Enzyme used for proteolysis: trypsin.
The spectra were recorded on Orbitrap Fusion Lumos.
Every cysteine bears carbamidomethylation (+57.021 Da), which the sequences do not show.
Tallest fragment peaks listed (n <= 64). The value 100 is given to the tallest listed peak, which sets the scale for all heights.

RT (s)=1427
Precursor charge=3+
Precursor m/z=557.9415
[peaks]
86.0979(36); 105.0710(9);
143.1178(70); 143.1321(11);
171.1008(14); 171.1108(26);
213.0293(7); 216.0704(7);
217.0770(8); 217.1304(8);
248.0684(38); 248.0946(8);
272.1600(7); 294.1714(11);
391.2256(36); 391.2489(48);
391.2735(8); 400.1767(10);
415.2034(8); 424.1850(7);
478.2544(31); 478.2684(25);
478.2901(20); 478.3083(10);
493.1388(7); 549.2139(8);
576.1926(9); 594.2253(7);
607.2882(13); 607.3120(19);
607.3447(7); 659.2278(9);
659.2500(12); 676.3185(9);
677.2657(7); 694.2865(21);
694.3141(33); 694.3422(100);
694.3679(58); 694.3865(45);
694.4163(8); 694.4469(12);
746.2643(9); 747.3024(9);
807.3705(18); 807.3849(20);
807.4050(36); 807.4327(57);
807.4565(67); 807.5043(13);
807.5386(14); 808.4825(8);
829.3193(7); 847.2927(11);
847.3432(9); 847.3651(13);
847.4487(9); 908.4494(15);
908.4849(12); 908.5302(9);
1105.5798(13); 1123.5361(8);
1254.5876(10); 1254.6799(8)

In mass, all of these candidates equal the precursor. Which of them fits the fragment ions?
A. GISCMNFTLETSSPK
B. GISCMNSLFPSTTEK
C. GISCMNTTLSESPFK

Candidate C: GISCMNTTLSESPFK. Looking at matched b and y ions, we get 4 for A, 5 for B and 11 for C.

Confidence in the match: high
Assigned peaks: 86.10 [Imm-L/I] | 143.12 [a2] | 171.11 [b2] | 294.17 [y2] | 391.23 [y3] | 400.18 [b4-H2O] | 478.27 [y4] | 549.21 [b5] | 607.31 [y5] | 676.32 [y6-H2O] | 694.34 [y6] | 747.30 [b7-NH3] | 807.43 [y7] | 847.34 [b8-H2O] | 908.48 [y8] | 1105.58 [y10-H2O] | 1123.54 [y10] | 1254.59 [y11]